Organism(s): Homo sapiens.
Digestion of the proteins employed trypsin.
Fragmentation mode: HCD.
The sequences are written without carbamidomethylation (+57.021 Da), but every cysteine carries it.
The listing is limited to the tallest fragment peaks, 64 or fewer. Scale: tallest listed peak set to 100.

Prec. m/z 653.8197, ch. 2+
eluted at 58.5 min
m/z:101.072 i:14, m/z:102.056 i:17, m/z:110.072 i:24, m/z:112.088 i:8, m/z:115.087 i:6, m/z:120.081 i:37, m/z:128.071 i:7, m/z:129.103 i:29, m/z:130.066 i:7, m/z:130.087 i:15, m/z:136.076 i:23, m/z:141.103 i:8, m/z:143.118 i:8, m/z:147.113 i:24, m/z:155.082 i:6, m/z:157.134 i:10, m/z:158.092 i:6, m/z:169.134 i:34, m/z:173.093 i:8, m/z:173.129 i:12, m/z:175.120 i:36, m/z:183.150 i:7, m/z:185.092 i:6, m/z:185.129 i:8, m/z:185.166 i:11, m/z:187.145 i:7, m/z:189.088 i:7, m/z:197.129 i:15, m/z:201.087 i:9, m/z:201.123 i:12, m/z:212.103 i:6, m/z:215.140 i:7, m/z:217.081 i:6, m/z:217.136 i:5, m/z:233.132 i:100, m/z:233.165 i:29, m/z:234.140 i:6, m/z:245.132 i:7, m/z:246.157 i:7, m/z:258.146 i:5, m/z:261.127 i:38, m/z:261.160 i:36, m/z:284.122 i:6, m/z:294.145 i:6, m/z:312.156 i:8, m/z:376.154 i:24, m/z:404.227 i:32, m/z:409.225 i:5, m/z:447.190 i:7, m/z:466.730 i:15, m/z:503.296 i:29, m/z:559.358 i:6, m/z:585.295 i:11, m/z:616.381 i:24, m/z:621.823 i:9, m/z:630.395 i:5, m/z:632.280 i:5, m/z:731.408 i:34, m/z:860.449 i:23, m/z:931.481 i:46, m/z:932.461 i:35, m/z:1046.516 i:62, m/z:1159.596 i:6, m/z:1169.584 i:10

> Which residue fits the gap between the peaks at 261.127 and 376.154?
Observed difference: 115.027. Matching residue: aspartate (D). Residue mass: 115.027.

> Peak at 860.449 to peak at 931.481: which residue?
With a residue mass of 71.037, alanine (A) matches the gap of 71.032.

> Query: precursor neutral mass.
The value is 1305.625 Da, the product of (m/z − 1.00728) and 2.

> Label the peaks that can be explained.
102.056 [imm. E], 112.088 [imm. R-17], 155.082 [int TA-18], 158.092 [y1-17], 173.093 [int TA], 175.120 [y1], 197.129 [b2-64], 201.087 [int AE], 233.132 [a2], 246.157 [y2], 258.146 [int VGT], 261.127 [b2], 312.156 [b3-64], 376.154 [b3], 404.227 [y4], 447.190 [b4], 503.296 [y5], 616.381 [y6], 621.823 [p-64^2+], 731.408 [y7], 860.449 [y8], 931.481 [y9], 1046.516 [y10], 1159.596 [y11]

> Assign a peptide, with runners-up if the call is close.
M(ox)LDAEDIVGTAR (very strong)

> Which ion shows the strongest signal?
What appears at m/z 233.132 is a2, namely the first 2 residues (ML), charge 1+, minus CO.